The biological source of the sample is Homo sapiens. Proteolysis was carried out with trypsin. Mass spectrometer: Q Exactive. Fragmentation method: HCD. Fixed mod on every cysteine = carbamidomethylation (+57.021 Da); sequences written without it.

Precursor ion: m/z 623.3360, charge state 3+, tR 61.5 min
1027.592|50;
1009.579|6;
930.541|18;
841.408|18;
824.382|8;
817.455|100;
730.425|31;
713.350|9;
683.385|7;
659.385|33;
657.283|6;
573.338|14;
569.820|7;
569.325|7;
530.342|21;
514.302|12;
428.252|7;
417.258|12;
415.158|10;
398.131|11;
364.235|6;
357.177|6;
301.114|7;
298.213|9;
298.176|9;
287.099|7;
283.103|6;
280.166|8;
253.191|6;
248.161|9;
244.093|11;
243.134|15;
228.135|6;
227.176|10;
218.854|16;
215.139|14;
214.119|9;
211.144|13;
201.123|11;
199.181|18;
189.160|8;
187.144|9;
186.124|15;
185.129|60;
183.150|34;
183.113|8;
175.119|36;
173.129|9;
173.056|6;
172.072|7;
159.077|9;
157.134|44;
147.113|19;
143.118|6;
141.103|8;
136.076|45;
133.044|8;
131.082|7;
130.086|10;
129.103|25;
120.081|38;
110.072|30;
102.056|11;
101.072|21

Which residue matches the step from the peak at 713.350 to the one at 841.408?
The residue mass of glutamine (Q) is 128.059, which matches the gap of 128.058.

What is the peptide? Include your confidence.
IAIENGDQPLSAELK(gg)R, 0.99

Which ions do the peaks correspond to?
{"101.072": "Q immonium", "102.056": "E immonium", "131.082": "internal-SA-CO", "157.134": "a2", "159.077": "internal-SA", "172.072": "internal-NG", "173.056": "internal-GD", "173.129": "internal-LS-CO", "175.119": "y1", "183.113": "internal-LS-H2O", "183.150": "internal-PL-CO", "185.129": "b2", "201.123": "internal-LS", "211.144": "internal-PL", "215.139": "internal-IE-CO", "243.134": "internal-IE", "244.093": "internal-EN", "280.166": "internal-PLS-H2O", "283.103": "internal-ENG-H2O", "287.099": "internal-NGD", "298.176": "internal-PLS", "298.213": "b3", "301.114": "internal-ENG", "357.177": "internal-IEN", "415.158": "internal-NGDQ", "417.258": "y2", "514.302": "y8++", "530.342": "y3", "569.325": "y9-H2O++", "569.820": "y9-NH3++", "659.385": "y4", "713.350": "b7", "730.425": "y5", "817.455": "y6", "824.382": "b8-NH3", "841.408": "b8", "930.541": "y7", "1009.579": "y8-H2O", "1027.592": "y8"}

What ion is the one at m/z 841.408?
m/z 841.408 is b8: the first 8 residues (IAIENGDQ), charge 1+.